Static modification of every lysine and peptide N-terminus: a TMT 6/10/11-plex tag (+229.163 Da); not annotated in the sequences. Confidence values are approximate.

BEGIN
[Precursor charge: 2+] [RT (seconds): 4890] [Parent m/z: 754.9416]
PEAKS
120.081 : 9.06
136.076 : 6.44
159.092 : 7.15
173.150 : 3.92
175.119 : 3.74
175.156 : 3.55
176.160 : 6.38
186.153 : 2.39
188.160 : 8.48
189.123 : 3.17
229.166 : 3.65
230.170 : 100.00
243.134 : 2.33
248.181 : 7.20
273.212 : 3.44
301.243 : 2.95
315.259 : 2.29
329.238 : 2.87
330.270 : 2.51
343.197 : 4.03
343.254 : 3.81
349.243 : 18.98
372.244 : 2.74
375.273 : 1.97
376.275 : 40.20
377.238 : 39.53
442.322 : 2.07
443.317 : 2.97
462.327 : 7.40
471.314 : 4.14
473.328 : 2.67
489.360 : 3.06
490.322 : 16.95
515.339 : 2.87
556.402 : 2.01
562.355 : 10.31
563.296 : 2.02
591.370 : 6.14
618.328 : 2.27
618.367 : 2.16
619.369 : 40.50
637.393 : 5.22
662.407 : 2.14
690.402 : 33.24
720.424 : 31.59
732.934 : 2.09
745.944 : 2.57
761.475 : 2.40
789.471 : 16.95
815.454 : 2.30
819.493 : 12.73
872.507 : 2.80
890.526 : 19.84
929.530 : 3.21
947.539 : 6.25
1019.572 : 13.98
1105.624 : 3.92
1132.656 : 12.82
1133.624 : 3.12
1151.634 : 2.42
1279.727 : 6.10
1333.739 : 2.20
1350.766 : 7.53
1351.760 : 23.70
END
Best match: FIEAVTGWK (99%)
PTMs: only the fixed ones | Chemical formula: C67[13C]8H115N13[15N]2O17 | Calculated monoisotopic mass: 1507.8804 Da | Share of listed intensity explained: 75% | Neutral mass: 1507.869 Da | Residues whose order the peaks leave open: none
Annotation:
120.081 immonium F
159.092 immonium W
230.170 whole tag
243.134 internal IE
349.243 a1
376.275 y1
377.238 b1
462.327 a2
490.322 b2
562.355 y2
591.370 a3
619.369 b3
662.407 a4
690.402 b4
720.424 y4
745.944 prec-H2O^2+
761.475 a5
789.471 b5
819.493 y5
872.507 b6-H2O
890.526 b6
929.530 b7-H2O
947.539 b7
1019.572 y7
1105.624 a8
1132.656 y8
1133.624 b8

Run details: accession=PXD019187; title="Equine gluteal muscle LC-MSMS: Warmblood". The sample analysed here came from Equus caballus. The digestion used trypsin. Mass spectrometer: Q Exactive HF.